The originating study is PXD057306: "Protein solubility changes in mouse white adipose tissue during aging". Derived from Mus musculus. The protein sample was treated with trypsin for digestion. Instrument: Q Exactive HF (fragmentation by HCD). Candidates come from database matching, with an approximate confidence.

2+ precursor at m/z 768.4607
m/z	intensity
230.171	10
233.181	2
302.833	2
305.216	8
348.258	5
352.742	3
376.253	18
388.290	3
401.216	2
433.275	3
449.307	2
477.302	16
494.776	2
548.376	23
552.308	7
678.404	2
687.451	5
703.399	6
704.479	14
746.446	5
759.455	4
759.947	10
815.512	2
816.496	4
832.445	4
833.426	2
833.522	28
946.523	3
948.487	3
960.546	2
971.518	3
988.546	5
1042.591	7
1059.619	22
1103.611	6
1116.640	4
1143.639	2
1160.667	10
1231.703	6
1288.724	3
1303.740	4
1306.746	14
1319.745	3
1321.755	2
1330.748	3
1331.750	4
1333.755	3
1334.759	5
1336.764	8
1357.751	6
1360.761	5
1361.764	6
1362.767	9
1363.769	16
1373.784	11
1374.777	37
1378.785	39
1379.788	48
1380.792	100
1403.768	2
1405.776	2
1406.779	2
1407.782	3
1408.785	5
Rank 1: [TMTpro]-ATPEERPK[TMTpro] [almost certain, 99%]
PTMs: a TMTpro tag on the N-terminus and a TMTpro tag on K8
Molecular formula: C55[13C]14H116N14[15N]4O20
Share of listed intensity explained: 34%
Bond coverage: 5 of 7
Measured neutral mass: 1534.907 Da
Residues the ladder does not order: P3-E4, P7-K8
Fragment ions: 305.22 intact tag; 348.26 a_1; 376.25 b_1; 449.31 a_2; 477.30 b_2; 494.78 b_6^2; 548.38 y_2; 687.45 y_3-17; 703.40 b_4; 704.48 y_3; 759.46 parent-18^2; 759.95 parent-17^2; 815.51 y_4-18; 816.50 y_4-17; 832.45 b_5; 833.52 y_4; 960.55 a_6; 971.52 b_6-17; 988.55 b_6; 1042.59 y_6-17; 1059.62 y_6; 1143.64 y_7-17; 1160.67 y_7